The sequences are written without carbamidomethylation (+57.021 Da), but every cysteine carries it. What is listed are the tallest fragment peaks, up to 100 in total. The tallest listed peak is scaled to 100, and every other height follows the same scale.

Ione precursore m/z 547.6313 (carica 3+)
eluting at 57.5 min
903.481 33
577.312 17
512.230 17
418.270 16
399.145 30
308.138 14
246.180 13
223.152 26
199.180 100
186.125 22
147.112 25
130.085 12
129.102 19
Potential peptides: {"LITCHIGNGGSITAVK": "90%"}
Modifications: only the fixed ones
Calculated mass: 1639.8716 Da
Precursor error: +0.3 ppm
Share of listed intensity explained: 69%
Marked peaks: {"y1-H2O": 129.10, "y1-NH3": 130.09, "y1": 147.11, "a2": 199.18, "y2": 246.18, "y4": 418.27, "y12++": 577.31, "y10": 903.48}

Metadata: Species in the dataset: Streptococcus pneumoniae TIGR4 and Streptococcus pneumoniae D39. Conditions of this sample: strain: TIGR4; genotype: wild type; material: cell lysate; extract: size-exclusion fractions 4-5, >10 kDa, SDS-PAGE band. The sample was digested using trypsin. Run on Q Exactive HF.